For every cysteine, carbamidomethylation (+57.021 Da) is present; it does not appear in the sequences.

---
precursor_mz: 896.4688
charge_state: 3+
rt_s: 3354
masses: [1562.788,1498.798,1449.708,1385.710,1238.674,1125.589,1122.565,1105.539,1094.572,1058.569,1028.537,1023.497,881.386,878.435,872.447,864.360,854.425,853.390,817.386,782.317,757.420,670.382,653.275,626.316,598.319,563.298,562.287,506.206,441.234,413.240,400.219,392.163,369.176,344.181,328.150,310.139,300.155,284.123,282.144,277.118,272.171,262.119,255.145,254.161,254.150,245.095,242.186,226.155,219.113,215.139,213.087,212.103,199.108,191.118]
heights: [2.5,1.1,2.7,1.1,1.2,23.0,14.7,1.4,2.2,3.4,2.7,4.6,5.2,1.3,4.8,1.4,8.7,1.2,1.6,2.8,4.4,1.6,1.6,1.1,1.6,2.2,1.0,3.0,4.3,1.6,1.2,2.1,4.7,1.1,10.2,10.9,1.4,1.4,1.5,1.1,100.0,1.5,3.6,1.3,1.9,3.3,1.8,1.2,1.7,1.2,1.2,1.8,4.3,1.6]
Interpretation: KIPM(+15.99)FNFEVPTELPGVDSGILDPR
Probability correct: 0.90
Modifications: oxidation on M4
Chemical formula: C122H191N29O37S
Calculated monoisotopic mass: 2686.3676 Da
Error: +6.3 ppm
Backbone bonds with an ion: 10 of 23
Residues the ladder does not order: K1-I2, P3-E8, P10-E12, G15-V16, G19-D22, P23-R24
Assignments: internal PT at 199.108, internal DP at 213.087, b2+ at 242.186, internal PM(+15.99) at 245.095, internal PGV at 254.150, y2-H2O+ at 254.161, y2-NH3+ at 255.145, internal FN at 262.119, y2+ at 272.171, internal FE at 277.118, internal PTE-H2O at 310.139, internal PTE at 328.150, internal TEL at 344.181, internal PGVD at 369.176, internal PM(+15.99)F at 392.163, internal PTEL at 441.234, internal PM(+15.99)FN at 506.206, y11++ at 563.298, internal PM(+15.99)FNF at 653.275, y6+ at 670.382, y7+ at 757.420, internal PM(+15.99)FNFE at 782.317, y8+ at 872.447, b8+ at 1023.497, y10+ at 1028.537, b9-CH4SO+ at 1058.569, a9+ at 1094.572, b9-NH3+ at 1105.539, b9+ at 1122.565, y11+ at 1125.589, y12+ at 1238.674, b12-CH4SO+ at 1385.710, b12+ at 1449.708, b13-CH4SO+ at 1498.798, b13+ at 1562.788

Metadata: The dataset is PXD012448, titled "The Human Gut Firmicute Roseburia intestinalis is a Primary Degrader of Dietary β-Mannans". Taxonomy: Roseburia intestinalis L1-82. Cleaved with trypsin. Fragmentation: HCD; instrument: Q Exactive.